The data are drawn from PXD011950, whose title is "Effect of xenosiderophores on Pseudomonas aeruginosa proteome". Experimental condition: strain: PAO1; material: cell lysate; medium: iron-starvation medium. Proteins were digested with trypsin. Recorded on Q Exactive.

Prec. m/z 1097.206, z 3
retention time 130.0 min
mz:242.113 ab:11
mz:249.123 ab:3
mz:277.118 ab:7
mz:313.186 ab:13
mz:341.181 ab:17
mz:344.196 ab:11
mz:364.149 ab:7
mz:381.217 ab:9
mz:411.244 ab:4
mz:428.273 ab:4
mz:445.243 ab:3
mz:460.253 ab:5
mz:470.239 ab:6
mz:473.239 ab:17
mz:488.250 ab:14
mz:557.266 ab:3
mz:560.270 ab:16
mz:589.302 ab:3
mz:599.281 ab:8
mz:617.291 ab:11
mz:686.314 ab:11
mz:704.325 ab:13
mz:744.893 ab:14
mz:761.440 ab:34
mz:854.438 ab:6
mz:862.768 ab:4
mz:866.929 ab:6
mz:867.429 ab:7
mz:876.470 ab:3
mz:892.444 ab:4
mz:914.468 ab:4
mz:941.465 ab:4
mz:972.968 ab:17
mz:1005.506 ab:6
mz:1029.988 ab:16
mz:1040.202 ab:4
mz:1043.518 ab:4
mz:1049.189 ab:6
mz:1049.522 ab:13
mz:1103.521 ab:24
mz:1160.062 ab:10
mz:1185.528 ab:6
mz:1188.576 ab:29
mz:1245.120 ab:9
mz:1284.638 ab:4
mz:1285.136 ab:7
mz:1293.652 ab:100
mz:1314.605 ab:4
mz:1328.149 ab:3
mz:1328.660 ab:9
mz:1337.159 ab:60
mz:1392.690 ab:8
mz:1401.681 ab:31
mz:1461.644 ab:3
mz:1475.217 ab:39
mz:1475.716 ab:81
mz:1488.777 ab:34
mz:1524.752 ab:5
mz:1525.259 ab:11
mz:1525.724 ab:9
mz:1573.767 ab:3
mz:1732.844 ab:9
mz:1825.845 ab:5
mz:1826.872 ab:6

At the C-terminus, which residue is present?
It is arginine (R).

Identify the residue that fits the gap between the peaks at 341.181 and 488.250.
The gap equals 147.069 and corresponds to phenylalanine (F), which has a residue mass of 147.068.

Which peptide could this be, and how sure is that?
GSPVFESPLGLFNPDEDGAILEEDYGIPRR
Confidence in the match: 99%

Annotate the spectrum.
* 1293.652 = y23++
* 1475.716 = y26++ isotope
* 1337.159 = y24++
* 1475.217 = y26++
* 761.440 = y6
* 1488.777 = y13
* 1401.681 = y25++
* 1188.576 = y21++
* 1103.521 = y19++
* 341.181 = b4
* 972.968 = y17++
* 473.239 = int PVFE
* 1029.988 = y18++
* 560.270 = int PVFES
* 488.250 = b5
* 744.893 = y13++
* 1049.522 = y28+++ isotope
* 313.186 = a4
* 704.325 = b7
* 242.113 = b3
* 617.291 = b6
* 344.196 = int PVF
* 686.314 = b7-H2O
* 1525.259 = y27++ isotope
* 1160.062 = y20++
* 1732.844 = y15
* 1328.660 = b13-NH3
* 1245.120 = y22++
* 599.281 = b6-H2O
* 1285.136 = y23-NH3++
* 364.149 = int FES
* 277.118 = int FE
* 867.429 = y15++ isotope
* 866.929 = y15++
* 1005.506 = y8
* 470.239 = b5-H2O
* 1049.189 = y28+++
* 1524.752 = y27++
* 460.253 = a5
* 428.273 = y3
* 1284.638 = y23-H2O++
* 411.244 = y3-NH3
* 914.468 = b9
* 1328.149 = y24-H2O++
* 876.470 = y7
* 249.123 = int FE-CO